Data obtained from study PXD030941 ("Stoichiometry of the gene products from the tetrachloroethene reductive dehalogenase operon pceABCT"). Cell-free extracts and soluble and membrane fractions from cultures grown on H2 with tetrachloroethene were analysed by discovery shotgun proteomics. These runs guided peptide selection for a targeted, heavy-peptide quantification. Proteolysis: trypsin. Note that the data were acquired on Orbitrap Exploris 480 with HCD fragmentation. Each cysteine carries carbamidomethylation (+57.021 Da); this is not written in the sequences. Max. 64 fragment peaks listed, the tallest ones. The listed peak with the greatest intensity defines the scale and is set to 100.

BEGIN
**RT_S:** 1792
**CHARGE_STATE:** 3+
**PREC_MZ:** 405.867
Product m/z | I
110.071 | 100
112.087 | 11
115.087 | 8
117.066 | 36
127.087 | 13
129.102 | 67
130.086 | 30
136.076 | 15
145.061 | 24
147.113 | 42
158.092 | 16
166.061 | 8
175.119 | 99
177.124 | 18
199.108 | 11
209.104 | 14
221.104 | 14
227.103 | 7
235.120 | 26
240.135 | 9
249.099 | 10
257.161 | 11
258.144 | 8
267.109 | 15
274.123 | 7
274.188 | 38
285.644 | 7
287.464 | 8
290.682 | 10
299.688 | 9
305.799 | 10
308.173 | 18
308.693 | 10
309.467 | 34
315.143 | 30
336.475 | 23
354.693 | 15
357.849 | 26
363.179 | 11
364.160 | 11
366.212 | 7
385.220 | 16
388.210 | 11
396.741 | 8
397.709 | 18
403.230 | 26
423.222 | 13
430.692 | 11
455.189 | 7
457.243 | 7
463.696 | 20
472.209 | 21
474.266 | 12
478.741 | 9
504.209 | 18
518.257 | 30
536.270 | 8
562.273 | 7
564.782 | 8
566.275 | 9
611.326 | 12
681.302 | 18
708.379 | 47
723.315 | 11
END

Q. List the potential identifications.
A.
1) SGPEHPHQAQK [99%]

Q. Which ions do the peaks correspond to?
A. Imm-H (110.071), a2 (117.066), y1-H2O (129.102), y1-NH3 (130.086), b2 (145.061), y1 (147.113), y2-H2O (257.161), y2-NH3 (258.144), y6^2 (354.693), y9^3 (357.849), int(PHQ) (363.179), int(PEH) (364.160), y7^2 (423.222), y4-NH3 (457.243), y4 (474.266), y8-H2O^2 (478.741), y9^2 (536.270), int(PHQAQ) (562.273), y10^2 (564.782), y5 (611.326), y6 (708.379)